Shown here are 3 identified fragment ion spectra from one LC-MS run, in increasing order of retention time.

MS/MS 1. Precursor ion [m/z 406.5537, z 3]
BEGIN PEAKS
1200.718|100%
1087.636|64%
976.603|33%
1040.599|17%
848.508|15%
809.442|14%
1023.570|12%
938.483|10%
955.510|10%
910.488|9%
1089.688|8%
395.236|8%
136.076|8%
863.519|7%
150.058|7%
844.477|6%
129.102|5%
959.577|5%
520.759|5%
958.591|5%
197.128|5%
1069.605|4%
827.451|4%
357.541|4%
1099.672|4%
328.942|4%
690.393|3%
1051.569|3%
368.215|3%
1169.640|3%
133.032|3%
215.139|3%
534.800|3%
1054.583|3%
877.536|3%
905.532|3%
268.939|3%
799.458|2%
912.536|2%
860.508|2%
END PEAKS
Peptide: YLREKHQIM
Match probability: 99%
Mods: none | Intensity explained: 16% | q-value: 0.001
Fragment matches:
136.076,Imm-Y
150.058,y1
534.800,b8++
690.393,b5
799.458,a6
809.442,b6-H2O
827.451,b6
938.483,b7-NH3
955.510,b7
1051.569,b8-NH3
1054.583,y8

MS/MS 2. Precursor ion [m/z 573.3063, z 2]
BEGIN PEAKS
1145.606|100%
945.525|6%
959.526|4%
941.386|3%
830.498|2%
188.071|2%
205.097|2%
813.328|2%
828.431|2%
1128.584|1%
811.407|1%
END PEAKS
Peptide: AEDRSLRIW
Match probability: 90%
Mods: none | Intensity explained: 90% | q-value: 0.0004
Fragment matches:
205.097,y1
811.407,b7-NH3
828.431,b7
830.498,y6
945.525,y7
1145.606,parent

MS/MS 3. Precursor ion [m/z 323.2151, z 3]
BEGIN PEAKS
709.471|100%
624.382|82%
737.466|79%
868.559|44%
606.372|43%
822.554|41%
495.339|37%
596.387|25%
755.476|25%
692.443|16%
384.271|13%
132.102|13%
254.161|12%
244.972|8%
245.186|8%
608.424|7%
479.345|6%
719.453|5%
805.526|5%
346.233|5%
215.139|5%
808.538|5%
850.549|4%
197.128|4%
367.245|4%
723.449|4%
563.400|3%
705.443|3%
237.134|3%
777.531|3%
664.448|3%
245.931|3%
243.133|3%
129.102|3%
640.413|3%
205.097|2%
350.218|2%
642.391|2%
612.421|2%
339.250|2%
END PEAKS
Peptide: VPRLKELI
Match probability: 85%
Next best: VPRIKEII (5%)
Mods: none | Intensity explained: 12% | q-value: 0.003
Fragment matches, taking the likeliest candidate:
132.102,y1
197.128,b2
245.186,y2
705.443,b6-H2O
723.449,b6
850.549,y7-H2O
868.559,y7

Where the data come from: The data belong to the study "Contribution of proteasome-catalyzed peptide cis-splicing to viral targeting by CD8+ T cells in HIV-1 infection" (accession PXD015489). Origin (species): Homo sapiens. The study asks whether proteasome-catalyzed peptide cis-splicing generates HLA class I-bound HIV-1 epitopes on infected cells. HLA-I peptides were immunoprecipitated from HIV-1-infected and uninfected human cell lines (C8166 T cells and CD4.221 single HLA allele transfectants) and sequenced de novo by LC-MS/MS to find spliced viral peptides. Recorded for this sample: strain: C8166; material: T cell line cells; treatment: uninfected; extract: HLA class I-bound peptides (W6/32 immunoprecipitation). Enzyme: none (no digestion step). MS/MS acquired on Orbitrap Fusion Lumos.